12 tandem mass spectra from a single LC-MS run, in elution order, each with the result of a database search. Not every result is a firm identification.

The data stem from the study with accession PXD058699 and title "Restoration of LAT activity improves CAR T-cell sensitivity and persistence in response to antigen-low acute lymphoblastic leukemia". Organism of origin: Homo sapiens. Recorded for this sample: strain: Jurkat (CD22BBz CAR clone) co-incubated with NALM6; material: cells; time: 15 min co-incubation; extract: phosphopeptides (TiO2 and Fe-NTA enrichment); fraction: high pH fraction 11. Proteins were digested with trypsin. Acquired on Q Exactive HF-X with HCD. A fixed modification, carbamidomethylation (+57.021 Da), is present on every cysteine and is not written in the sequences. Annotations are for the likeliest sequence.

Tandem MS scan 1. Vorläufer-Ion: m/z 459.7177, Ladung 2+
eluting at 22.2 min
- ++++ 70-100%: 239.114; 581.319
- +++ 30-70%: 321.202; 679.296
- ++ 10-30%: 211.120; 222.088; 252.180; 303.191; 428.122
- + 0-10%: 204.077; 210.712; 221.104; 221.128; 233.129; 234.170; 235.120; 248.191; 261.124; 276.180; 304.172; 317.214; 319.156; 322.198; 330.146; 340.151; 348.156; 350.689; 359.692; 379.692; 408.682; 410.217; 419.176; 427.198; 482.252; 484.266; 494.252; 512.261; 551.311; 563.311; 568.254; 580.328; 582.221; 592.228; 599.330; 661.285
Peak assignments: -
Top candidate: unknown
Observed mass: 917.421 Da

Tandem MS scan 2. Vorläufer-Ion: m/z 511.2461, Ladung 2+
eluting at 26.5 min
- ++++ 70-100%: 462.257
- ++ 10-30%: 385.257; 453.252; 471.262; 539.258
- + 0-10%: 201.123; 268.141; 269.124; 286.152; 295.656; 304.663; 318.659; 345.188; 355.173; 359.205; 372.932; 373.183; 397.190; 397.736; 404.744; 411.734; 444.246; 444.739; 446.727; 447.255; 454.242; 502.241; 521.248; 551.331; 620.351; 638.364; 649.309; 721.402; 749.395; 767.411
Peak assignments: [(385.26, "y3+ +PLR"), (649.31, "y5+ +PS[Phospho]"), (446.73, "y7++ +RS"), (286.15, "b2+ +ER"), (373.18, "b3+ +S"), (551.33, "y5-H3PO4+"), (638.36, "y6-H3PO4+"), (397.74, "y7-H3PO4++"), (268.14, "b2-H2O+"), (269.12, "b2-NH3+"), (355.17, "b3-H2O+"), (539.26, "b5-H3PO4+"), (318.66, "b6-H3PO4++"), (749.40, "b7-H3PO4+"), (345.19, "a3+"), (462.26, "parent-H3PO4++"), (502.24, "parent-H2O++")]
Top candidate: ERSPS[Phospho]PLR
Probability correct: 99%
Lower-ranked matches: nothing close
Elemental formula: C39H69N14O16P
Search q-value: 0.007
Source protein: Calcium-regulated heat-stable protein 1 (CARHSP1, Q9Y2V2)
Protein positions: 28-35
Species: Homo sapiens
Observed mass: 1020.478 Da
Order not fixed by the main ion series: P4-S5, P6-R8

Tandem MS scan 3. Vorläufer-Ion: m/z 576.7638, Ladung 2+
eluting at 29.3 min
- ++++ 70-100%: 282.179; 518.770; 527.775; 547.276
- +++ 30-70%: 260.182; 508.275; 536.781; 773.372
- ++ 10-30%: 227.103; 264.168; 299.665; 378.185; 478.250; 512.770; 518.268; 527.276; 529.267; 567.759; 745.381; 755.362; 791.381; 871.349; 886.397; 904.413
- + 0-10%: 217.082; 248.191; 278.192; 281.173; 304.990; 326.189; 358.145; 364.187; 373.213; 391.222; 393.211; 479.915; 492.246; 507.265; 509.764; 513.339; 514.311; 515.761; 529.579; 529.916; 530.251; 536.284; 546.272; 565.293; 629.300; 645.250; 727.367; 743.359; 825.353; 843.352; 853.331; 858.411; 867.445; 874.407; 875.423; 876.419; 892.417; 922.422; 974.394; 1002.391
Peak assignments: -
Top candidate: none found
Observed mass: 1151.513 Da

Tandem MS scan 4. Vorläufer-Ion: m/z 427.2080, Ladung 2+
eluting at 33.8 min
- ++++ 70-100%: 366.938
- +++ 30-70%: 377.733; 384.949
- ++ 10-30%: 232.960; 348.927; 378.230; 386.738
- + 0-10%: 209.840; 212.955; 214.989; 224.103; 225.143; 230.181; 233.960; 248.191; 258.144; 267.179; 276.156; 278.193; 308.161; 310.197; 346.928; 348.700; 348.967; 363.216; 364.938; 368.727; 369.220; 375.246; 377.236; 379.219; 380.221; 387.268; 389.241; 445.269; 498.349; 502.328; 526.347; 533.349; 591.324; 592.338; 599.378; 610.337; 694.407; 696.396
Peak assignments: [(276.16, "y2+ +EK"), (389.24, "y3+ +I"), (502.33, "y4+ +L"), (599.38, "y5+ +P"), (258.14, "y2-H2O+")]
Top candidate: SS[Phospho]PLIEK
Probability correct: 65%
Lower-ranked matches: S[Phospho]SPLIEK (25%)
The doubt is over which residue is modified.
Observed mass: 852.401 Da

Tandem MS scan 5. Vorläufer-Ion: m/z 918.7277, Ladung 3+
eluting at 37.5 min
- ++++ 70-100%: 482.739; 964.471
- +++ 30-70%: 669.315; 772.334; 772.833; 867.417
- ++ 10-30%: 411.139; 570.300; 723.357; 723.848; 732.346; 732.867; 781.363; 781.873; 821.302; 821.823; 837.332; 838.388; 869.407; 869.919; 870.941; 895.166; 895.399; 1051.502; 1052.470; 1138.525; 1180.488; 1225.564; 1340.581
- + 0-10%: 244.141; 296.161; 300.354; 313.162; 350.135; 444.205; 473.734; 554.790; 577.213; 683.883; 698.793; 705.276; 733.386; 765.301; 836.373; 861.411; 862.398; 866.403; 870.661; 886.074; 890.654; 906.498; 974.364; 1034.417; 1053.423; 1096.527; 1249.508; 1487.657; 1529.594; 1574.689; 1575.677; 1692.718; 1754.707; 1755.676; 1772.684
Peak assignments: [(444.21, "y3+ +CHK"), (669.32, "y5+ +PQ"), (867.42, "y7+ +PT"), (964.47, "y8+ +P"), (482.74, "y8++"), (1051.50, "y9+ +S"), (1138.53, "y10+ +S"), (1225.56, "y11+ +S"), (1340.58, "y12+ +D"), (1487.66, "y13+ +F"), (1574.69, "y14+ +S"), (244.14, "b2+ +SR"), (411.14, "b3+ +S[Phospho]"), (837.33, "b7+"), (1180.49, "b10+ +SQQ"), (1529.59, "b13+ +SFD"), (765.30, "b13++"), (473.73, "y8-H2O++"), (313.16, "b3-H3PO4+"), (577.21, "b5-H2O+"), (705.28, "b6-H2O+"), (1034.42, "b9-H2O+"), (1249.51, "b11-H2O+"), (698.79, "b12-H2O++"), (1692.72, "b16-H3PO4+"), (1772.68, "b16-H2O+"), (895.40, "b17-H3PO4++"), (886.07, "parent-H3PO4+++"), (296.16, "int(PPT)"), (350.14, "int(SFD)")]
Top candidate: SRS[Phospho]PSQNSQQSFDSSSPPTPQCHK
Probability correct: 95%
Lower-ranked matches: nothing close
Elemental formula: C108H169N36O45PS
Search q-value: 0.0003
Source protein: Breakpoint cluster region protein (BCR, P11274)
Protein positions: 367-390
Species: Homo sapiens
Observed mass: 2753.161 Da
Order not fixed by the main ion series: S1-R2, P4-N7, S8-Q10, P18-T19, P20-Q21, C22-K24

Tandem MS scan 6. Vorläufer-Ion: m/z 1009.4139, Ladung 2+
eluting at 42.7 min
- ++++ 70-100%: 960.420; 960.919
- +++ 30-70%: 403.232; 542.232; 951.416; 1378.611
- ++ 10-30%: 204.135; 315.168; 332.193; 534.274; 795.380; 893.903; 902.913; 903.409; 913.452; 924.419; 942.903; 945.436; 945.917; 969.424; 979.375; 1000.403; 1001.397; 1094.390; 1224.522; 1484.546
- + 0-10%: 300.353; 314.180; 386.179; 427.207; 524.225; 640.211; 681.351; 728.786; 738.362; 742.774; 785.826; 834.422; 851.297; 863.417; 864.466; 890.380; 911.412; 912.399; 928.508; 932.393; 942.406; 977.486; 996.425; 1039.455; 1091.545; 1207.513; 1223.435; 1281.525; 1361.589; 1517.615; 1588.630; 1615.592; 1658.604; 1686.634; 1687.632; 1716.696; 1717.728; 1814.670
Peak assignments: [(204.14, "y2+ +GK"), (332.19, "y3+ +Q"), (403.23, "y4+ +A"), (534.27, "y5+ +M"), (681.35, "y6+ +F"), (738.36, "y7+ +G"), (795.38, "y8+ +G"), (924.42, "y9+ +E"), (1039.46, "y10+ +D"), (1224.52, "y12+ +GQ"), (1378.61, "y14+ +PG"), (386.18, "b4+"), (640.21, "b6+ +SS[Phospho]"), (851.30, "b9+ +PGG"), (979.38, "b10+ +Q"), (1094.39, "b11+ +D"), (1223.44, "b12+ +E"), (1484.55, "b15+ +GGF"), (742.77, "b15++"), (1615.59, "b16+ +M"), (1686.63, "b17+ +A"), (1814.67, "b18+ +Q"), (314.18, "y3-H2O+"), (315.17, "y3-NH3+"), (1207.51, "y12-NH3+"), (1361.59, "y14-NH3+"), (902.91, "y19-H3PO4++"), (942.90, "y19-H2O++"), (542.23, "b6-H3PO4+"), (996.43, "b11-H3PO4+"), (1517.62, "b16-H3PO4+"), (1588.63, "b17-H3PO4+"), (1716.70, "b18-H3PO4+"), (960.42, "parent-H3PO4++"), (1000.40, "parent-H2O++"), (903.41, "y19-H3PO4++ isotope"), (960.92, "parent-H3PO4++ isotope"), (1687.63, "b17+ isotope")]
Top candidate: DGGRSS[Phospho]PGGQDEGGFMAQGK
Probability correct: 90%
Lower-ranked matches: DGGRS[Phospho]SPGGQDEGGFMAQGK (10%)
The doubt is over which residue is modified.
Elemental formula: C77H121N26O34PS
Source protein: Paxillin (PXN, P49023)
Protein positions: 298-317
Species: Homo sapiens
Observed mass: 2016.813 Da
Order not fixed by the main ion series: D1-R4, S5-S6, P7-G8, G19-K20

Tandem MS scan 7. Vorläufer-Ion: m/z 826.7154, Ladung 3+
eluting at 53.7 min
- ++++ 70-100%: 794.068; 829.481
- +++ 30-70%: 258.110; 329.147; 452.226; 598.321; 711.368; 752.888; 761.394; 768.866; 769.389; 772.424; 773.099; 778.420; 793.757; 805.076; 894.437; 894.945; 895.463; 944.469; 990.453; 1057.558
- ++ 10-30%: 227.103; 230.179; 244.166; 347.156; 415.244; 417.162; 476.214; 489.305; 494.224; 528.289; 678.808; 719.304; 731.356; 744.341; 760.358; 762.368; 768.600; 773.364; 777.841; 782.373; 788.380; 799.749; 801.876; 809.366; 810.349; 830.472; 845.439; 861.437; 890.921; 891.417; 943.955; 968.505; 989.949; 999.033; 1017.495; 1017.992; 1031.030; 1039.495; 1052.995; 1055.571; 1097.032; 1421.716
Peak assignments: [(489.31, "y4+"), (829.48, "y7+ +PKD"), (415.24, "y7++"), (1055.57, "y9+ +PE"), (528.29, "y9++"), (760.36, "y13++"), (347.16, "b4+"), (494.22, "b5+ +F"), (778.42, "b8+ +VGK"), (598.32, "y11-H3PO4++"), (1421.72, "y13-H3PO4+"), (711.37, "y13-H3PO4++"), (801.88, "y14-H3PO4++"), (894.44, "y16-H3PO4++"), (943.96, "y17-H3PO4++"), (1017.50, "y18-H3PO4++"), (258.11, "b3-H2O+"), (329.15, "b4-H2O+"), (476.21, "b5-H2O+"), (761.39, "b8-NH3+"), (861.44, "b9-H3PO4+"), (794.07, "parent-H3PO4+++"), (894.95, "y16-H3PO4++ isotope"), (1017.99, "y18-H3PO4++ isotope")]
Top candidate: TSSAFVGKT[Phospho]PEAS[Phospho]PEPKDQTLK
Probability correct: 90%
Lower-ranked matches: nothing close
Elemental formula: C101H166N26O42P2
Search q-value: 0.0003
Source protein: 26S proteasome non-ATPase regulatory subunit 1 (PSMD1, Q99460)
Protein positions: 303-324
Species: Homo sapiens
Observed mass: 2477.124 Da
Order not fixed by the main ion series: T1-A4, V6-K8, P10-S13, P14-E15, P16-D18, Q19-K22

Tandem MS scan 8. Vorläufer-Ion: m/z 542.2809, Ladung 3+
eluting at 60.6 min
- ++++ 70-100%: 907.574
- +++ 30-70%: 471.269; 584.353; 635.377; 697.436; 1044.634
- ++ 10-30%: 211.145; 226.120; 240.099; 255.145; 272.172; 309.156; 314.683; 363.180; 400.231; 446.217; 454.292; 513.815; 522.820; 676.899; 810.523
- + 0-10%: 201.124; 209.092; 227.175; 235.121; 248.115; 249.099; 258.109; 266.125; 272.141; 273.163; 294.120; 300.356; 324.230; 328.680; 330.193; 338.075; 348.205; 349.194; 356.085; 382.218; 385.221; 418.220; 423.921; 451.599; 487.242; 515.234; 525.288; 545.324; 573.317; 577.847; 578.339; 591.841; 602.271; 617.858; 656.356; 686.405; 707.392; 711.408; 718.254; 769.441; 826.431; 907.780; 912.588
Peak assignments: [(272.17, "y2+ +PR"), (400.23, "y3+ +Q"), (471.27, "y4+ +A"), (584.35, "y5+ +L"), (697.44, "y6+ +L"), (810.52, "y7+ +L"), (907.57, "y8+ +P"), (454.29, "y8++"), (1044.63, "y9+ +H"), (522.82, "y9++"), (635.38, "y11++ +PQ"), (423.92, "y11+++"), (356.09, "b3+ +SST[Phospho]"), (718.25, "b6+ +PQH"), (255.15, "y2-NH3+"), (382.22, "y3-H2O+"), (578.34, "y10-NH3++"), (676.90, "y12-H3PO4++"), (258.11, "b3-H3PO4+"), (338.08, "b3-H2O+"), (211.15, "int(PL)"), (226.12, "int(PQ)"), (227.18, "int(LL)"), (235.12, "int(HP)"), (266.13, "int(QH)"), (324.23, "int(PLL)"), (348.21, "int(HPL)"), (363.18, "int(PQH)"), (573.32, "int(PQHPL)"), (686.41, "int(PQHPLL)")]
Top candidate: SST[Phospho]PQHPLLLAQPR
Probability correct: 80%
Lower-ranked matches: S[Phospho]STPQHPLLLAQPR (10%); SS[Phospho]TPQHPLLLAQPR (5%)
The doubt is over which residue is modified.
Source protein: Histone-lysine N-methyltransferase, H3 lysine-79 specific (DOT1L, Q8TEK3)
Protein positions: 982-995
Species: Homo sapiens
Observed mass: 1623.821 Da

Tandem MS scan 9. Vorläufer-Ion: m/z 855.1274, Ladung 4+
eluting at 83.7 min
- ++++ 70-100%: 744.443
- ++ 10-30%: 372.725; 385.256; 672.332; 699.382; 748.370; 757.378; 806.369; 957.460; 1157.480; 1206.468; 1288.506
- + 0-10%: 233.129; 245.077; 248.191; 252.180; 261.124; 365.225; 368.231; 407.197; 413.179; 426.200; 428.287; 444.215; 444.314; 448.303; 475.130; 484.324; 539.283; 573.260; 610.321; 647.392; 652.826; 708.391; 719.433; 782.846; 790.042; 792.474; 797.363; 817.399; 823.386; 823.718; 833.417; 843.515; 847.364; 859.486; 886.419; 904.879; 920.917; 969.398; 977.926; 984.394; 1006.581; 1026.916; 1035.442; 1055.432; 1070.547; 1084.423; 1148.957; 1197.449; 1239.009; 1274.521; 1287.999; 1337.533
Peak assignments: [(385.26, "y3+ +PLR"), (484.32, "y4+ +V"), (647.39, "y5+ +Y"), (744.44, "y6+ +P"), (372.73, "y6++"), (843.52, "y7+ +V"), (1006.58, "y8+ +Y"), (444.22, "b4+"), (573.26, "b5+ +E"), (672.33, "b6+ +V"), (782.85, "b15++"), (847.36, "b16++ +E"), (904.88, "b17++ +D"), (969.40, "b18++ +E"), (1026.92, "b19++ +D"), (1084.42, "b20++ +D"), (1148.96, "b21++ +E"), (1206.47, "b22++ +D"), (1288.00, "b23++ +Y"), (1337.53, "b24++ +V"), (368.23, "y3-NH3+"), (823.39, "b8-NH3+"), (977.93, "b19-H3PO4++"), (1035.44, "b20-H3PO4++"), (1157.48, "b22-H3PO4++"), (1197.45, "b22-H2O++"), (1239.01, "b23-H3PO4++"), (233.13, "int(PY-CO)"), (245.08, "int(DE)"), (261.12, "int(PY)"), (475.13, "int(DEDD)"), (1288.51, "b23++ isotope")]
Top candidate: ARTDEVPAGGSRS[Phospho]EAEDEDDEDYVPYVPLR
Probability correct: 55%
Lower-ranked matches: ARTDEVPAGGS[Phospho]RSEAEDEDDEDYVPYVPLR (45%)
The doubt is over which residue is modified.
Source protein: Probable ATP-dependent RNA helicase DDX41 (DDX41, Q9UJV9)
Protein positions: 11-40
Species: Homo sapiens
Observed mass: 3416.480 Da

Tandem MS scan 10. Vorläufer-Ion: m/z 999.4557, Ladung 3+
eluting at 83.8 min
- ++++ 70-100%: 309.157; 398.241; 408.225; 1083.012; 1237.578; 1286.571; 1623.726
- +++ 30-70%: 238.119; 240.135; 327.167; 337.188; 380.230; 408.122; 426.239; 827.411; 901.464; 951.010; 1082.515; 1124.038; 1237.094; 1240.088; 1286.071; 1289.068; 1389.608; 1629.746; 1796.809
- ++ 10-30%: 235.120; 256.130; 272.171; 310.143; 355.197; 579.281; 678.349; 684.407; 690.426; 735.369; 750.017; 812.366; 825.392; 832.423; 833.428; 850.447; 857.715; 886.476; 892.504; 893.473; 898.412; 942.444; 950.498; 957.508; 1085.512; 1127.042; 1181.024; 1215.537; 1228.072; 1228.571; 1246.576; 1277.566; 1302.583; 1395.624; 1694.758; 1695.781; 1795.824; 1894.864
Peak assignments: [(272.17, "y2+ +PR"), (827.41, "y6+"), (942.44, "y7+ +D"), (1215.54, "y9+ +SW"), (1389.61, "y11+ +SS"), (1623.73, "y13+ +PH"), (812.37, "y13++"), (1795.82, "y15+ +TA"), (898.41, "y15++"), (1894.86, "y16+ +V"), (1082.52, "y19++ +PTA"), (1286.07, "y22++ +PET[Phospho]"), (240.14, "b3+ +APA"), (327.17, "b4+ +S"), (426.24, "b5+ +V"), (1302.58, "b13+"), (1694.76, "b17+"), (1124.04, "y20-H3PO4++"), (1237.09, "y22-H3PO4++"), (1277.57, "y22-NH3++"), (309.16, "b4-H2O+"), (408.23, "b5-H2O+"), (735.37, "b8-H3PO4+"), (832.42, "b9-H3PO4+"), (398.24, "a5+"), (235.12, "int(PH)"), (238.12, "int(PAS-H2O)"), (256.13, "int(PAS)"), (355.20, "int(PASV)"), (408.12, "int(PET[Phospho])"), (833.43, "b9-H3PO4+ isotope"), (1083.01, "y19++ isotope"), (1286.57, "y22++ isotope")]
Top candidate: APASVPET[Phospho]PTAVTAPHSSSWDTYYQPR
Probability correct: 98%
Lower-ranked matches: nothing close
Elemental formula: C130H191N34O46P
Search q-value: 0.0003
Source protein: Phosphatidylserine lipase ABHD16A (ABHD16A, O95870)
Protein positions: 25-51
Species: Homo sapiens
Observed mass: 2995.345 Da
Order not fixed by the main ion series: A1-A3, P6-T8, P9-A11, P15-H16, S19-W20, T22-Q25, P26-R27

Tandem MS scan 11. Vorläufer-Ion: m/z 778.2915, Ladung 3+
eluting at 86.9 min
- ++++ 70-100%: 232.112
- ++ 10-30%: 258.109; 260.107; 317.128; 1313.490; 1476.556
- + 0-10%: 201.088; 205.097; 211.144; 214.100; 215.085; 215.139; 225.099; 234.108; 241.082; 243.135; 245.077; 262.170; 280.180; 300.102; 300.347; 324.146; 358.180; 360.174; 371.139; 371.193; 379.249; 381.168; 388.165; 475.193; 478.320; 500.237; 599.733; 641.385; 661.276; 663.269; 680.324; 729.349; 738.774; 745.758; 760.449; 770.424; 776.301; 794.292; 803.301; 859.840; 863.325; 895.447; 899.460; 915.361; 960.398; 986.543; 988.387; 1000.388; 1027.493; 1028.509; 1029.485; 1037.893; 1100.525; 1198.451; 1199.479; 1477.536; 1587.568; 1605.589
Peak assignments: [(475.19, "y4+"), (661.28, "y5+ +W"), (776.30, "y6+ +D"), (863.33, "y7+ +S"), (1000.39, "y8+ +H"), (260.11, "b2+ +CV"), (317.13, "b3+ +G"), (388.17, "b4+ +A"), (1198.45, "y10-H3PO4+"), (599.73, "y10-H3PO4++"), (1313.49, "y11-H3PO4+"), (1476.56, "y12-H3PO4+"), (738.77, "y12-H3PO4++"), (1605.59, "y13-H3PO4+"), (803.30, "y13-H3PO4++"), (859.84, "y14-H3PO4++"), (988.39, "y17-H3PO4++"), (232.11, "a2+"), (201.09, "int(AE)"), (205.10, "int(GF)"), (215.14, "int(EL-CO)"), (225.10, "int(HS)"), (243.14, "int(EL)"), (258.11, "int(GAE)"), (324.15, "int(WH)"), (371.19, "int(GAEL)"), (381.17, "int(WHG)")]
Top candidate: CVGAELEYDS[Phospho]EHSDWHGFD
Probability correct: 99%
Lower-ranked matches: nothing close
Elemental formula: C97H130N25O39PS
Source protein: Adipose-secreted signaling protein (ADISSP, Q9GZN8)
Protein positions: 156-174
Species: Homo sapiens
Observed mass: 2331.853 Da
Order not fixed by the main ion series: C1-V2, E5-E11, H16-D19

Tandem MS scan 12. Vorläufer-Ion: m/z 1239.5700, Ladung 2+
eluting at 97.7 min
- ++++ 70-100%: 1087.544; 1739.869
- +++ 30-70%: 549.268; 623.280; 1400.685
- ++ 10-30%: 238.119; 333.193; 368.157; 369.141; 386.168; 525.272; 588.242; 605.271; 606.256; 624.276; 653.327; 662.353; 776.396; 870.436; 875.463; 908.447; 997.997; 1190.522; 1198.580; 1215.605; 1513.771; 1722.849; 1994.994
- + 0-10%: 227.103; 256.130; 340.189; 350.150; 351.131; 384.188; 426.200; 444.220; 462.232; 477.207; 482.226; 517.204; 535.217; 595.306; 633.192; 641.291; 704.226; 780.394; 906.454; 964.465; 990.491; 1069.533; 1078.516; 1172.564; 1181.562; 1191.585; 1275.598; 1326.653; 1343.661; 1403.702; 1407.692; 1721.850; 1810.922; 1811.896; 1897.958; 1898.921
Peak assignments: [(333.19, "y2+ +WK"), (462.23, "y3+ +E"), (549.27, "y4+ +S"), (662.35, "y5+ +I"), (776.40, "y6+ +N"), (875.46, "y7+ +V"), (990.49, "y8+ +D"), (1087.54, "y9+ +P"), (1215.61, "y10+ +Q"), (1343.66, "y11+ +Q"), (1400.69, "y12+ +G"), (1513.77, "y13+ +L"), (1739.87, "y15+ +PE"), (870.44, "y15++"), (1994.99, "y18+ +PSA"), (998.00, "y18++"), (1069.53, "y9-H2O+"), (1198.58, "y10-NH3+"), (1721.85, "y15-H2O+"), (1722.85, "y15-NH3+"), (386.17, "b4-H3PO4+"), (641.29, "b7-H3PO4+"), (227.10, "int(PE)"), (238.12, "int(PSA-H2O)"), (256.13, "int(PSA)"), (340.19, "int(PEL)"), (426.20, "int(PDVN)"), (482.23, "int(PSAPE)"), (525.27, "int(PELGQ)"), (595.31, "int(PSAPEL)"), (653.33, "int(PELGQQ)")]
Top candidate: QSST[Phospho]PSAPELGQQPDVNISEWK
Probability correct: 40%
Lower-ranked matches: QSS[Phospho]TPSAPELGQQPDVNISEWK (30%); QS[Phospho]STPSAPELGQQPDVNISEWK (25%)
The doubt is over which residue is modified.
Source protein: Phosphorylase b kinase regulatory subunit beta (PHKB, Q93100)
Protein positions: 699-720
Species: Homo sapiens
Observed mass: 2477.125 Da